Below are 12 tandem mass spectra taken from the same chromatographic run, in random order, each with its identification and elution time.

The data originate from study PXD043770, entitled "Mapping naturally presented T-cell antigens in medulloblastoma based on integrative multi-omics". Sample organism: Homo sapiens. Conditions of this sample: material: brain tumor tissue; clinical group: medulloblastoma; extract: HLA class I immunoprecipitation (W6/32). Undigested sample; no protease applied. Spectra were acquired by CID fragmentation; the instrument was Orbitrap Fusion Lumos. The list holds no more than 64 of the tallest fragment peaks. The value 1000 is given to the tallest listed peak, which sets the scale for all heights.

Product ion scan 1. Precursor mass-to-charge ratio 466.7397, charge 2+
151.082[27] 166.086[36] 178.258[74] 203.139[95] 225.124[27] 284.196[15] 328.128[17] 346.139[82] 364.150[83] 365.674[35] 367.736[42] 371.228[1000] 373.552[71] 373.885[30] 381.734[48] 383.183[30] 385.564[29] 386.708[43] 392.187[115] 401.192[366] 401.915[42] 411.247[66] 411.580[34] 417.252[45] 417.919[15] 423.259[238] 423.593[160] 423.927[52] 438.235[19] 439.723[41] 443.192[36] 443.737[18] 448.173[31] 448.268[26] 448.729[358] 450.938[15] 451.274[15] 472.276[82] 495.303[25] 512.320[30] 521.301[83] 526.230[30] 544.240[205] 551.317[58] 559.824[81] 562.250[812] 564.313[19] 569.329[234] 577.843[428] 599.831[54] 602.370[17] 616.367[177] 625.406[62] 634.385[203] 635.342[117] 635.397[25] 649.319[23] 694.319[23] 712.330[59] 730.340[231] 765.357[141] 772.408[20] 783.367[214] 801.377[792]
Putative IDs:
1. ESFPTPAAL | 99%
Marked peaks: 203.139 = y2, 346.139 = b3-H2O, 364.150 = b3, 371.228 = y4, 438.235 = internal PTPAA, 443.192 = b4-H2O, 472.276 = y5, 544.240 = b5-H2O, 551.317 = y6-H2O, 562.250 = b5, 569.329 = y6, 712.330 = b7-H2O, 730.340 = b7, 783.367 = b8-H2O, 801.377 = b8
RT (min): 69.0

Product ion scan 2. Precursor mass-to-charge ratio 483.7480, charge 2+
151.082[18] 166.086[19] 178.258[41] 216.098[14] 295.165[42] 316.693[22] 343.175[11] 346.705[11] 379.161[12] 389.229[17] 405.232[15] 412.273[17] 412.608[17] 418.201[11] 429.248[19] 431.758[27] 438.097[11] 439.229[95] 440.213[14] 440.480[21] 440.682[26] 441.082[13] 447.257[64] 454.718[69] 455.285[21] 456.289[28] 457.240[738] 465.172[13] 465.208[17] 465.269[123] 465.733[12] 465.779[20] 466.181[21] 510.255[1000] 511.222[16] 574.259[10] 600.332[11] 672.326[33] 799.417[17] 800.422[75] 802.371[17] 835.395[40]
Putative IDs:
1. NTAGISQYL | 99%
Marked peaks: 216.098 = b2, 295.165 = y2, 379.161 = internal SQY, 429.248 = a5, 439.229 = b5-H2O, 440.213 = b5-NH3, 457.240 = b5, 510.255 = y4, 672.326 = b7, 835.395 = b8
RT (min): 65.0

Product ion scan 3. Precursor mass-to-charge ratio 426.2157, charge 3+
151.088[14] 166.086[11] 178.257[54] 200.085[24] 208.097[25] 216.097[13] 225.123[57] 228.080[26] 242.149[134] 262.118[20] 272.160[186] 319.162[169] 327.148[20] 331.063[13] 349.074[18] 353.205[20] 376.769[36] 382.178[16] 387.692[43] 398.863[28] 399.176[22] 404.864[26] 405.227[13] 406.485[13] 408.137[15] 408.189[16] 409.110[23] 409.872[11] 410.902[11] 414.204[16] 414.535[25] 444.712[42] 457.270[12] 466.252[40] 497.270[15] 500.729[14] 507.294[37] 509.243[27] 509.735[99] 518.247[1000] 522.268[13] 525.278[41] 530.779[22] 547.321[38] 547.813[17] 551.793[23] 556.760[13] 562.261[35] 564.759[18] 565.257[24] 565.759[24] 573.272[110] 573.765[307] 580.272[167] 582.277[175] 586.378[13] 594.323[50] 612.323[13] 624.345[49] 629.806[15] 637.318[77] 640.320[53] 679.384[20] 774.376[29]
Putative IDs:
1. IQFNHPYTEK | 99%
Marked peaks: 225.123 = b2-NH3, 242.149 = b2, 262.118 = internal FN, 319.162 = y5 2+, 387.692 = y6 2+, 399.176 = internal FNH, 444.712 = y7 2+, 509.243 = y8-H2O 2+, 509.735 = y8-NH3 2+, 518.247 = y8 2+, 556.760 = b9-H2O 2+, 573.272 = y9-H2O 2+, 573.765 = y9-NH3 2+, 582.277 = y9 2+, 612.323 = a5, 637.318 = y5, 640.320 = b5, 774.376 = y6
RT (min): 36.1

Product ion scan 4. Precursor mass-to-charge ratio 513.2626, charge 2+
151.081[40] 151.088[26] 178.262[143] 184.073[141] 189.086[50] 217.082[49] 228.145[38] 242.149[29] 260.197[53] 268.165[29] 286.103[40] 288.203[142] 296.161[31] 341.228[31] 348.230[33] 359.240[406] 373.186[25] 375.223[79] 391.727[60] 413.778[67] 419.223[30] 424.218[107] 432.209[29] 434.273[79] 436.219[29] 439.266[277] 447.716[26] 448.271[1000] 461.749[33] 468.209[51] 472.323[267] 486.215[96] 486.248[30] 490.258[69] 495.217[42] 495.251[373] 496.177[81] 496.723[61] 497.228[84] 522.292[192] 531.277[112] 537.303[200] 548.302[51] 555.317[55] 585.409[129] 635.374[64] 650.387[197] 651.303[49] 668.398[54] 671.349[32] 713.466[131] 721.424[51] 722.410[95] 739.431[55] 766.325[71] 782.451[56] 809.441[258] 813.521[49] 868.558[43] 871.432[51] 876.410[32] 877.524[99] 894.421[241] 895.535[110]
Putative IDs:
1. DTSSLFDKL | 99%
Marked peaks: 189.086 = a2, 217.082 = b2, 260.197 = y2, 286.103 = b3-H2O, 375.223 = y3, 447.716 = b8 2+, 486.215 = b5-H2O, 522.292 = y4, 635.374 = y5, 651.303 = b6, 722.410 = y6, 766.325 = b7, 809.441 = y7, 876.410 = b8-H2O, 894.421 = b8
Looks chimeric with: EAIQLIARI (2+), giving 288.203 = y2, 359.240 = y3, 472.323 = y4, 555.317 = b5, 585.409 = y5, 668.398 = b6, 713.466 = y6, 739.431 = b7, 895.535 = b8
RT (min): 67.7

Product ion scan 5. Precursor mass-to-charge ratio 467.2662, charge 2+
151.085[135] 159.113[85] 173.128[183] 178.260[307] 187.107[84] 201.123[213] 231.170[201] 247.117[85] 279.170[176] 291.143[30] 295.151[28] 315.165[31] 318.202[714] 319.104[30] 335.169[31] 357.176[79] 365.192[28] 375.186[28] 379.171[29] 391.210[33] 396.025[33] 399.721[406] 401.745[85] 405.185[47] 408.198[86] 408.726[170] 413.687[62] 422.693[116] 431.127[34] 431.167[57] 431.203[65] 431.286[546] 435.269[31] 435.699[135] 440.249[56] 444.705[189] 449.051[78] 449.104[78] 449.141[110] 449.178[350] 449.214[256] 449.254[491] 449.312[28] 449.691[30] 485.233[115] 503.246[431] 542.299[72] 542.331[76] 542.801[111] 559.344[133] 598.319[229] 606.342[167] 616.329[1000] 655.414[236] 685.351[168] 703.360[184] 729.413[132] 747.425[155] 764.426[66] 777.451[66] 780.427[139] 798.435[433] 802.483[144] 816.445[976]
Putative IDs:
1. SVSTQLSLV | 99%
Marked peaks: 159.113 = a2, 173.128 = internal LS-CO, 187.107 = b2, 201.123 = internal LS, 231.170 = y2, 318.202 = y3, 357.176 = b4-H2O, 375.186 = b4, 431.286 = y4, 485.233 = b5-H2O, 503.246 = b5, 559.344 = y5, 598.319 = b6-H2O, 616.329 = b6, 685.351 = b7-H2O, 703.360 = b7, 729.413 = y7-H2O, 747.425 = y7, 798.435 = b8-H2O, 816.445 = b8
RT (min): 64.4

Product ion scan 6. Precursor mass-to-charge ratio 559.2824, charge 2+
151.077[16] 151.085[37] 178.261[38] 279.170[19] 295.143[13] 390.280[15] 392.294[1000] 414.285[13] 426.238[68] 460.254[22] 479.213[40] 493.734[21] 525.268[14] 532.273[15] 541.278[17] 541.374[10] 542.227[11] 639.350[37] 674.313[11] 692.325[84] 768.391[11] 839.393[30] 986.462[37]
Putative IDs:
1. SVYEGGVFFL | 99%
Marked peaks: 279.170 = y2, 426.238 = y3, 479.213 = b4, 639.350 = y6, 674.313 = b7-H2O, 692.325 = b7, 768.391 = y7, 839.393 = b8, 986.462 = b9
RT (min): 92.7

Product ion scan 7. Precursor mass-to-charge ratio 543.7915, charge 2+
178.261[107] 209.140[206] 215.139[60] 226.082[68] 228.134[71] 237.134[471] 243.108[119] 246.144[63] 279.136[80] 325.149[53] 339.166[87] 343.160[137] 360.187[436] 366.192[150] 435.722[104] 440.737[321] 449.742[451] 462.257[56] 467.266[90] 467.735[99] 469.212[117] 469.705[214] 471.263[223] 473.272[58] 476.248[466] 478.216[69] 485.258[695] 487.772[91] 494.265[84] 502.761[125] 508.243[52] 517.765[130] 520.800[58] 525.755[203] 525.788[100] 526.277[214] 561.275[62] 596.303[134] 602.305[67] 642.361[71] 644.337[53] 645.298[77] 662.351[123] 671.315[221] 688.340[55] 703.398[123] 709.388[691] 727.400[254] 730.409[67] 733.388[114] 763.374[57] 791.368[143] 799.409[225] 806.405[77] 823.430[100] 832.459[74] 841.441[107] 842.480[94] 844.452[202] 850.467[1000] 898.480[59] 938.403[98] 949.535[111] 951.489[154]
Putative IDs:
1. EINKELNQV | 99%
Marked peaks: 215.139 = a2, 228.134 = y2-H2O, 246.144 = y2, 339.166 = b3-H2O, 343.160 = y3-NH3, 360.187 = y3, 467.266 = b4-H2O, 473.272 = y4, 476.248 = b8-H2O 2+, 485.258 = b8 2+, 596.303 = b5-H2O, 709.388 = b6-H2O, 727.400 = b6, 730.409 = y6, 823.430 = b7-H2O, 841.441 = b7, 844.452 = y7, 951.489 = b8-H2O
Looks chimeric with: HVFTGEKVAV (2+), giving 237.134 = b2, 671.315 = b6, 703.398 = y7, 799.409 = b7, 850.467 = y8, 898.480 = b8, 949.535 = y9
RT (min): 38.0

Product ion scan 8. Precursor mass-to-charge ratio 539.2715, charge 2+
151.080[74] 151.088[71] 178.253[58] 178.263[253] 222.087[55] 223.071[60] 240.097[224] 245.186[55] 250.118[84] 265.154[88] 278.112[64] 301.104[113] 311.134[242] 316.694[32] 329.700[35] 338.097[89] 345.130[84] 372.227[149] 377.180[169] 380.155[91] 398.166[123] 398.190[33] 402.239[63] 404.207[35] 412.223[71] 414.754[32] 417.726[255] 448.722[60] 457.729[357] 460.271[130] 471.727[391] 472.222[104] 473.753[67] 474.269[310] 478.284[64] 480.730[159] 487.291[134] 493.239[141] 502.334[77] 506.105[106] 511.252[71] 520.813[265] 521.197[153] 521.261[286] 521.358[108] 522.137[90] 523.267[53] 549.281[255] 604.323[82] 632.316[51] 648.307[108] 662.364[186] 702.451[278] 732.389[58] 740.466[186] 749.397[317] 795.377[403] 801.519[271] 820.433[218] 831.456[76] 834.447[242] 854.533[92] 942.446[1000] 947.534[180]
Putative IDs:
1. EQASLHFFV | 99%
Marked peaks: 240.097 = b2-H2O, 265.154 = y2, 311.134 = b3-H2O, 398.166 = b4-H2O, 398.190 = b7-H2O 2+, 412.223 = y3, 471.727 = b8-H2O 2+, 472.222 = b8-NH3 2+, 480.730 = b8 2+, 511.252 = b5-H2O, 549.281 = y4, 648.307 = b6-H2O, 662.364 = y5, 749.397 = y6, 795.377 = b7-H2O, 820.433 = y7, 942.446 = b8-H2O
Looks chimeric with: NYVSLTRIL (2+), giving 245.186 = y2, 278.112 = b2, 377.180 = b3, 502.334 = y4, 702.451 = y6, 801.519 = y7, 834.447 = b7, 947.534 = b8
RT (min): 69.2

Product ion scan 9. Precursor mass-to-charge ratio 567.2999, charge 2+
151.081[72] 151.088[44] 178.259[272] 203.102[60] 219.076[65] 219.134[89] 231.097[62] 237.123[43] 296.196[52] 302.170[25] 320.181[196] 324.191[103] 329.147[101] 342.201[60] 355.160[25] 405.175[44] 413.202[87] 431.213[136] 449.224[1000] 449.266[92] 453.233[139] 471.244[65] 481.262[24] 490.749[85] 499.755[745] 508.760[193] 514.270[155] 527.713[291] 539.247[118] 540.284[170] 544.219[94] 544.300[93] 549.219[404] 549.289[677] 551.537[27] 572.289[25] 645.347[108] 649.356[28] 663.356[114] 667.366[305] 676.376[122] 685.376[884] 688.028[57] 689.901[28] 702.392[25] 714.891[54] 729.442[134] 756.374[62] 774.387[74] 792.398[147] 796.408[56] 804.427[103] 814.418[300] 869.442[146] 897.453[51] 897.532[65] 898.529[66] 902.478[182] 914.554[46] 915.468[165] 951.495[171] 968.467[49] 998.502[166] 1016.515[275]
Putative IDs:
1. EVIETIETTV | 99%
Marked peaks: 203.102 = internal TT, 219.134 = y2, 231.097 = internal ET, 302.170 = y3-H2O, 320.181 = y3, 324.191 = b3-H2O, 342.201 = b3, 431.213 = y4-H2O, 449.224 = y4, 453.233 = b4-H2O, 471.244 = b4, 544.300 = y5-H2O, 572.289 = b5, 645.347 = y6-H2O, 663.356 = y6, 667.366 = b6-H2O, 685.376 = b6, 774.387 = y7-H2O, 792.398 = y7, 796.408 = b7-H2O, 814.418 = b7, 897.453 = b8-H2O, 915.468 = b8, 998.502 = b9-H2O, 1016.515 = b9
RT (min): 68.1

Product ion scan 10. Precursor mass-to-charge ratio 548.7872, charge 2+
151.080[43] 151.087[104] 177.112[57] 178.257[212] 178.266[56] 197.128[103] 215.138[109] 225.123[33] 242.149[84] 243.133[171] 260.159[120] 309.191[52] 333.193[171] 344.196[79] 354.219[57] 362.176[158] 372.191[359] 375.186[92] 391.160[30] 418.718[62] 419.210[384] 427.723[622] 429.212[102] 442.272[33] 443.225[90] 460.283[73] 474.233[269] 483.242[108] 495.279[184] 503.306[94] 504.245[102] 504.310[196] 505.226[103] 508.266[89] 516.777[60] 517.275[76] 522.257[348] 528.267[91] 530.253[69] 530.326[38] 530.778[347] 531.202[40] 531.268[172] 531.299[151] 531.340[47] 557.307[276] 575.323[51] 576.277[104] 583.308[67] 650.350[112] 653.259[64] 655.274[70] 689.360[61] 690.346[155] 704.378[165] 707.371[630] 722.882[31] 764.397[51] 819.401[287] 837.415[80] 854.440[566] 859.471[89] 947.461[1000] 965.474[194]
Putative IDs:
1. ELFGKFDQI | 99%
Marked peaks: 215.138 = a2, 225.123 = b2-H2O, 242.149 = y2-H2O, 243.133 = b2, 260.159 = y2, 333.193 = internal FGK, 372.191 = b3-H2O, 375.186 = y3, 391.160 = internal FDQ, 418.718 = y7-H2O 2+, 419.210 = b7 2+, 427.723 = y7 2+, 429.212 = b4-H2O, 474.233 = b8-H2O 2+, 483.242 = b8 2+, 504.245 = y4-H2O, 505.226 = y4-NH3, 522.257 = y4, 557.307 = b5-H2O, 575.323 = b5, 650.350 = y5, 689.360 = y6-H2O, 690.346 = y6-NH3, 704.378 = b6-H2O, 707.371 = y6, 819.401 = b7-H2O, 837.415 = b7, 854.440 = y7, 947.461 = b8-H2O, 965.474 = b8
RT (min): 69.2

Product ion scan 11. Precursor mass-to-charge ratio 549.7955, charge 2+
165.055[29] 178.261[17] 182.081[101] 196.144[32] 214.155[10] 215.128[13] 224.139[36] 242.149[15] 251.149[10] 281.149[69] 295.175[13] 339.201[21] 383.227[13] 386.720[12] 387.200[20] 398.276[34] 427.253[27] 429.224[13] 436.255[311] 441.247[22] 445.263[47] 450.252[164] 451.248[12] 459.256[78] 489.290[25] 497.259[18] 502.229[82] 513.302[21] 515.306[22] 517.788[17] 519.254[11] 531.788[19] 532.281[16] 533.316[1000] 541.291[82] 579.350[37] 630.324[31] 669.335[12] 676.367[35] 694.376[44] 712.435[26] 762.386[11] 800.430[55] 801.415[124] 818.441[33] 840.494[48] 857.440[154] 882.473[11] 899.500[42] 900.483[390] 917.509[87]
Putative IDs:
1. QLYDKGLVY | 99%
Marked peaks: 182.081 = y1, 214.155 = a2, 224.139 = b2-H2O, 242.149 = b2, 281.149 = y2, 387.200 = b3-H2O, 398.276 = internal KGLV, 429.224 = y7 2+, 450.252 = b8-H2O 2+, 459.256 = b8 2+, 502.229 = b4-H2O, 579.350 = y5, 630.324 = b5-H2O, 676.367 = y6-H2O, 694.376 = y6, 800.430 = b7-H2O, 801.415 = b7-NH3, 818.441 = b7, 857.440 = y7, 899.500 = b8-H2O, 900.483 = b8-NH3, 917.509 = b8
RT (min): 54.7

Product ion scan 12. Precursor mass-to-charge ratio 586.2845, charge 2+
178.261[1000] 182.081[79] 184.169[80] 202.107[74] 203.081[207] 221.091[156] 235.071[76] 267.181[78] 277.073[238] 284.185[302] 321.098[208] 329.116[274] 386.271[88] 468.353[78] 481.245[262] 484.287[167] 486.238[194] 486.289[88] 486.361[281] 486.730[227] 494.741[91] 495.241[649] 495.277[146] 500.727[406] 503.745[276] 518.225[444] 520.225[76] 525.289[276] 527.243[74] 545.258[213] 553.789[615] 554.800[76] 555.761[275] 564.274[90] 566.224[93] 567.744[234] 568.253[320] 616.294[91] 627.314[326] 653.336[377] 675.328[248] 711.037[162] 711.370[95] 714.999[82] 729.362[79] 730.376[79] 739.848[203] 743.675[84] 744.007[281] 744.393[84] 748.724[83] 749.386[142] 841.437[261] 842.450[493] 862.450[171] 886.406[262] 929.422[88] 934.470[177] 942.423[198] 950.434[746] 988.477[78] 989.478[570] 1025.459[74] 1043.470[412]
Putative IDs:
1. KTAEDAKDFF | 99%
Marked peaks: 494.741 = b9-H2O 2+, 503.745 = b9 2+, 527.243 = b5-H2O, 545.258 = b5, 616.294 = b6, 627.314 = y5, 744.393 = b7, 942.423 = y8, 988.477 = b9-H2O, 1025.459 = y9-H2O, 1043.470 = y9
RT (min): 43.0